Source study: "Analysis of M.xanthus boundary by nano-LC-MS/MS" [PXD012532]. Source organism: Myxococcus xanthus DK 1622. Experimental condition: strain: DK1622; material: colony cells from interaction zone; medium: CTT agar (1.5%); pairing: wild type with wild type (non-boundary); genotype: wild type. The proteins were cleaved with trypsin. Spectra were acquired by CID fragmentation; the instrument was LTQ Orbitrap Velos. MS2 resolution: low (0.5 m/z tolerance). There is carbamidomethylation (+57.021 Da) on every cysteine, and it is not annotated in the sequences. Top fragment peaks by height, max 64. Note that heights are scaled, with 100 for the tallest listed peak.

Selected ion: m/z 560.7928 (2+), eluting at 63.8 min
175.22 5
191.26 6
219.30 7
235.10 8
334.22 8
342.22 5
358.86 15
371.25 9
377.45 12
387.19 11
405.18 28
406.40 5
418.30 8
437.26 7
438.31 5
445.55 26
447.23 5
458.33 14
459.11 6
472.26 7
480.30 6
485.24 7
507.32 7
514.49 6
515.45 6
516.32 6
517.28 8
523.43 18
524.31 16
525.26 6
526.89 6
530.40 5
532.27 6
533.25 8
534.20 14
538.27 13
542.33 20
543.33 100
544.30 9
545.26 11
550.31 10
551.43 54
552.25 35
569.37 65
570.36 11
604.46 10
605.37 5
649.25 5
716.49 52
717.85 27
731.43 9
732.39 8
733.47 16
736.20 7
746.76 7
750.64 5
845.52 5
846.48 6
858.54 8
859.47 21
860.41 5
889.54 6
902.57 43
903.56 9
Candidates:
1. FAGEFPTPVR [almost certain, 99%]
Formula: C53H77N13O14 | Mass error: -0.2 ppm | Share of listed intensity explained: 38% | Cleavages seen: 7 of 9 | Cleavage: one end was not made by the enzyme
Annotated peaks:
| m/z | ion |
|---|---|
| 569.37 | y5 |
| 551.43 | prec-H2O(2+) |
| 716.49 | y6 |
| 902.57 | y8 |
| 405.18 | b4 |
| 358.86 | y6(2+) |
| 534.20 | b5-H2O |
| 387.19 | b4-H2O |
| 570.36 | y5+i |
| 903.56 | y8+i |
| 371.25 | y3 |
| 472.26 | y4 |
| 191.26 | a2 |
| 175.22 | y1 |
| 649.25 | b6 |
| 845.52 | y7 |